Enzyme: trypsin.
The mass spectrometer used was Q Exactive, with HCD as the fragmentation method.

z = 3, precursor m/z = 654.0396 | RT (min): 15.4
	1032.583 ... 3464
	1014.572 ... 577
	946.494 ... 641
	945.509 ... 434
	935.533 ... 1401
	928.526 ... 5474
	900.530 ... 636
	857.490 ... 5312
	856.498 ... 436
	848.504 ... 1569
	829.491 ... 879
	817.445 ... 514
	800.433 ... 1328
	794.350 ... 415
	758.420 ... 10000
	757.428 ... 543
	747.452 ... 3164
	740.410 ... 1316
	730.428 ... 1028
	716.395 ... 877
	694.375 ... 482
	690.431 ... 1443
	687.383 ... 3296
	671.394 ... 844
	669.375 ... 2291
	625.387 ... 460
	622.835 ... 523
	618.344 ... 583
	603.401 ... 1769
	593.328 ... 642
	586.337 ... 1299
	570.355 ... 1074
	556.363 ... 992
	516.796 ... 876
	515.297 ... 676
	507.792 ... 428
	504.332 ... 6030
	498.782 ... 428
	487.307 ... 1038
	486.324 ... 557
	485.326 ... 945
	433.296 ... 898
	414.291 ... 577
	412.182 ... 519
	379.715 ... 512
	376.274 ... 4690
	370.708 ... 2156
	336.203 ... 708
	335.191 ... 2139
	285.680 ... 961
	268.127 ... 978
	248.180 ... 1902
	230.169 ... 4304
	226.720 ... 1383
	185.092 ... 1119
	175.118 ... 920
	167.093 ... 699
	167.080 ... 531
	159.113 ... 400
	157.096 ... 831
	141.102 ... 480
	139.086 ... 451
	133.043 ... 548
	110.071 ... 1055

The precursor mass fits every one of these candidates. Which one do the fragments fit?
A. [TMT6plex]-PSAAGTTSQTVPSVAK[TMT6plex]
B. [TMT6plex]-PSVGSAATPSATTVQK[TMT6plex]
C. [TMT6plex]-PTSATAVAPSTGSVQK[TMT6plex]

C, namely [TMT6plex]-PTSATAVAPSTGSVQK[TMT6plex]. The b and y ion matches total 2 for A, 6 for B and 16 for C.

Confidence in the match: very strong, 99%
Annotated peaks:
y1	376.274
y2	504.332
y3	603.401
y4	690.431
y5	747.452
y6	848.504
y7	935.533
y8	1032.583
y8^2+	516.796
y15^2+	817.445
b3	515.297
b4	586.337
b5	687.383
b6	758.420
b7	857.490
b8	928.526
y2-18	486.324
y5-17	730.428
y8-18	1014.572
y8-18^2+	507.792
b5-18	669.375
b6-18	740.410
a3	487.307
a7	829.491
a8	900.530
internal PS-28	157.096
internal PS-18	167.080
internal PS	185.092
intact tag	230.169